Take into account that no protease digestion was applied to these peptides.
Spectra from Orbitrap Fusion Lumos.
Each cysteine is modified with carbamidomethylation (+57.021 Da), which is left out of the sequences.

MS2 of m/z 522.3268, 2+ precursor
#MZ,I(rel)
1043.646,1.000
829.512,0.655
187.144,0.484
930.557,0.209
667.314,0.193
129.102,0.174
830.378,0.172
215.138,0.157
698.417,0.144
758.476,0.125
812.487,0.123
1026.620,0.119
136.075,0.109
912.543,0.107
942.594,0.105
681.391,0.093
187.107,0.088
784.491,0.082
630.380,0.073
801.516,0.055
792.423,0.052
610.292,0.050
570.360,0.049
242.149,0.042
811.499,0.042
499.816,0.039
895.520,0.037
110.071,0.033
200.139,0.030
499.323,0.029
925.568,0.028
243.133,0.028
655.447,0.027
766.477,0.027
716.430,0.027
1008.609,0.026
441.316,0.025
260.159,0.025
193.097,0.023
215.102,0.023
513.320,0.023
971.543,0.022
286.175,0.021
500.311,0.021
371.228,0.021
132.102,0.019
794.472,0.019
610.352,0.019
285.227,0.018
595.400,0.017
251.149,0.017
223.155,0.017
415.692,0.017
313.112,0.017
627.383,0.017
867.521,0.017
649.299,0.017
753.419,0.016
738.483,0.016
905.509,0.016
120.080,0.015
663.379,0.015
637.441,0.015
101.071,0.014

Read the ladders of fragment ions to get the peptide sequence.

The precursor's neutral mass is 1042.639 Da, given m/z 522.3268 and charge 2+.

y series read C-terminus first; origin at water plus a proton (19.018):
y1 132.102: +113.084 = L/I
y2 260.159: +128.057 = Q
y? 630.380: +370.221 = a stretch that the mass alone does not identify
y? 758.476: +128.096 = K
y? 829.512: +71.036 = A
y? 942.594: +113.082 = L/I
The gap from the last y ion to the whole peptide (MH+) is 101.05, which corresponds to T

b ladder from the N-terminus, baseline proton = 1.007:
b2 215.138: +214.131 = a gap consistent with L/I + T
b3 286.175: +71.037 = A
b? 655.447: +369.272 = a stretch that the mass alone does not identify
b? 784.491: +129.044 = E
b? 912.543: +128.052 = Q
From the last b ion to the whole peptide (MH+ - H2O): 113.09 = L/I

b 655.447 plus y 630.380 differs from the neutral mass plus two protons by 241.17 = a gap consistent with K + L/I

Reading, N- to C-terminus: TLAK<241.17>EQL (unresolved stretches are given as masses). L stands for leucine or isoleucine, which have the same mass.

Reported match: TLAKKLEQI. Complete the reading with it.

241.17 Da is KL, whose residues add up to 241.179.
The whole peptide comes to 1042.639 Da, against 1042.639 measured.

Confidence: very strong
Interpreted peaks: [(101.071, "imm Q"), (132.102, "y1+"), (187.144, "a2+"), (200.139, "int. AK"), (215.138, "b2+"), (242.149, "y2-H2O+"), (243.133, "y2-NH3+"), (260.159, "y2+"), (286.175, "b3+"), (371.228, "y6-NH3++"), (441.316, "int. LAKK"), (499.323, "int. KKLE"), (513.320, "prec-H2O++"), (630.380, "y5+"), (637.441, "b6-H2O+"), (655.447, "b6+"), (758.476, "y6+"), (766.477, "b7-H2O+"), (784.491, "b7+"), (811.499, "y7-H2O+"), (812.487, "y7-NH3+"), (829.512, "y7+"), (895.520, "b8-NH3+"), (912.543, "b8+"), (925.568, "y8-NH3+"), (942.594, "y8+"), (1043.646, "prec+")]